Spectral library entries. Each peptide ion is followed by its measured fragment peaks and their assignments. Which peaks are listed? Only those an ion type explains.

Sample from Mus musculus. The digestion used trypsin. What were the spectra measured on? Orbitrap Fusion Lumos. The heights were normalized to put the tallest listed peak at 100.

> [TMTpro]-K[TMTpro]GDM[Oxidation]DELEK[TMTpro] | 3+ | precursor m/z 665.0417
305.214, 58 (cleaved tag) / 451.319, 100 (y1+) / 562.350, 8 (y2-H2O+) / 580.362, 35 (y2+) / 643.708, 56 (precursor-CH4SO+++) / 693.445, 13 (y3+)
822.486, 27 (y4+) / 881.569, 27 (a3+) / 909.563, 34 (b3+) / 937.522, 9 (y5+) / 1020.553, 14 (y6-CH4SO+) / 1107.626, 32 (b5-CH4SO+)
1192.598, 12 (y8-CH4SO+)
Probability correct: 99%

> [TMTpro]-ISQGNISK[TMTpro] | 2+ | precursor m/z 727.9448
305.214, 52 (cleaved tag) / 390.303, 41 (a1+) / 418.298, 100 (b1+) / 451.319, 46 (y1+) / 505.330, 25 (b2+) / 538.351, 75 (y2+)
605.394, 8 (a3+) / 615.376, 6 (b3-H2O+) / 633.388, 25 (b3+) / 651.434, 21 (y3+) / 690.409, 14 (b4+) / 718.934, 11 (precursor-H2O++)
765.477, 15 (y4+) / 776.458, 9 (a5+) / 804.452, 56 (b5+) / 822.498, 43 (y5+) / 889.541, 15 (a6+) / 917.535, 45 (b6+)
933.532, 8 (y6-NH3+) / 950.557, 13 (y6+) / 1004.565, 23 (b7+) / 1019.579, 4 (y7-H2O+) / 1037.587, 84 (y7+)
Probability correct: 99%

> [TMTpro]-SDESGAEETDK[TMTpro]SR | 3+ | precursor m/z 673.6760
175.118, 52 (y1+) / 305.213, 56 (cleaved tag) / 392.245, 21 (b1+) / 455.766, 23 (y5++) / 507.272, 61 (b2+) / 694.451, 100 (y3+)
723.343, 20 (b4+) / 780.369, 46 (b5+) / 814.388, 15 (y12++) / 851.409, 17 (b6+) / 910.523, 29 (y5+) / 980.446, 35 (b7+)
1039.567, 63 (y6+) / 1168.607, 18 (y7+) / 1296.662, 31 (y9+) / 1325.563, 42 (b10+) / 1383.699, 60 (y10+) / 1512.742, 38 (y11+)
Probability correct: 99%

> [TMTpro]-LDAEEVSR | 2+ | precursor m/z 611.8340
112.087, 8 (imm(R-NH3)) / 158.092, 13 (y1-NH3+) / 175.119, 66 (y1+) / 187.071, 3 (internal DA) / 201.086, 3 (internal AE) / 245.124, 15 (y2-NH3+)
259.092, 5 (internal EE) / 262.151, 11 (y2+) / 305.214, 16 (cleaved tag) / 316.114, 3 (internal DAE) / 330.129, 6 (internal AEE) / 361.219, 27 (y3+)
390.303, 6 (a1+) / 418.298, 15 (b1+) / 445.156, 6 (internal DAEE) / 490.261, 28 (y4+) / 533.325, 30 (b2+) / 604.362, 16 (b3+)
619.305, 4 (y5+) / 672.330, 4 (y6-H2O+) / 690.340, 100 (y6+) / 705.410, 6 (a4+) / 733.404, 29 (b4+) / 788.340, 6 (y7-NH3+)
805.367, 17 (y7+) / 834.451, 7 (a5+) / 862.446, 44 (b5+) / 961.513, 10 (b6+)
Probability correct: 99%

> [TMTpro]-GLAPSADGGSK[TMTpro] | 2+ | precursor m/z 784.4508
305.214, 29 (cleaved tag) / 362.236, 44 (b1+) / 447.326, 29 (a2+) / 451.320, 26 (y1+) / 475.321, 96 (b2+) / 518.362, 20 (a3+)
538.353, 14 (y2+) / 546.358, 100 (b3+) / 595.372, 9 (y3+) / 652.395, 73 (y4+) / 730.444, 7 (b5+) / 767.424, 26 (y5+)
775.439, 6 (precursor-H2O++) / 838.455, 9 (y6+) / 916.506, 30 (b7+) / 925.499, 10 (y7+) / 1004.543, 9 (y8-H2O+) / 1022.545, 93 (y8+)
1030.551, 6 (b9+) / 1093.580, 13 (y9+)
Probability correct: 99%